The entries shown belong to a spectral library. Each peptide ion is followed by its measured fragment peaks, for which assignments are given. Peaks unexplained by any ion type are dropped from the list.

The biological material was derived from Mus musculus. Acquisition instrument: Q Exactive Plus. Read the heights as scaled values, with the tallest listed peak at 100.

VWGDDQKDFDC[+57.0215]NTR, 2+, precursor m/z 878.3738
159.091 28 Imm-W
175.118 22 y1
244.091 7 int DQ
258.159 57 a2
276.165 8 y2
286.154 50 b2
343.174 8 b3
359.130 8 int WGD
390.208 7 y3
416.141 7 int GDDQ
474.159 19 int WGDD
528.229 9 y8^2+
550.239 73 y4
573.229 12 b5
583.254 6 y9-H2O^2+
583.751 16 y9-NH3^2+
584.245 9 y9-NH3^2+ isotope
592.257 8 y9^2+
649.769 10 y10^2+
665.263 32 y5
701.283 8 b6
707.286 7 y11^2+
735.796 53 y12^2+
812.333 52 y6
820.326 15 y13-NH3^2+
828.837 58 y13^2+
869.364 14 parent-H2O^2+
927.359 100 y7
944.400 11 b8
1055.452 50 y8
1091.478 6 b9
1166.492 16 y9-NH3
1183.513 62 y9
1206.513 12 b10
1298.536 24 y10
1395.555 9 y11-H2O
1413.573 9 y11
1452.582 8 y12-H2O
1453.562 12 y12-NH3
1470.588 81 y12
Probability: 99%

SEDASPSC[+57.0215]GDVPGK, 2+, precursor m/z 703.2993
102.055 5 Imm-E
129.102 36 y1-H2O
130.086 5 y1-NH3
147.113 9 y1
159.076 5 int AS
187.071 8 int DA
189.087 33 a2
204.134 12 y2
217.082 37 b2
245.075 4 int ED
274.103 13 int DAS
301.186 82 y3
314.097 6 b3-H2O
316.115 4 int EDA
332.108 56 b3
375.151 5 a4
385.136 7 b4-H2O
400.255 14 y4
403.146 16 b4
458.713 22 y9^2+
472.167 11 b5-H2O
490.177 11 b5
502.228 6 y10^2+
517.171 20 int PSC[+57.0215]GD
572.304 8 y6
616.238 25 int PSC[+57.0215]GDV
732.335 8 y7
819.362 9 y8
916.418 100 y9
1003.449 32 y10
1074.484 9 y11
1189.512 14 y12
Probability: 99%

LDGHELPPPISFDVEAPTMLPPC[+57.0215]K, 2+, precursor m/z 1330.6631
324.128 7 int GHE
395.201 7 a4
404.195 8 y3
405.248 5 int LPPP
423.197 12 b4
437.213 5 int GHEL
439.155 6 int DGHE
483.237 5 y4-H2O
501.248 95 y4
524.243 9 a5
534.224 5 b5-H2O
552.240 60 b5
614.334 7 y5
637.329 23 a6
647.313 11 b6-H2O
665.324 100 b6
734.387 7 a7
762.376 14 b7
859.423 5 b8
943.471 17 y8
949.968 8 y17^2+
998.498 29 y18^2+
1014.506 8 y9
1069.566 4 b10
1143.553 4 y10
1242.620 7 y11
1321.658 4 parent-H2O^2+
1504.711 3 y13
1591.754 7 y14
1646.802 4 b15
1717.843 6 b16
1801.883 8 y16
1898.939 21 y17
1995.997 82 y18
2109.074 6 y19
2160.067 13 b20
Probability: 99%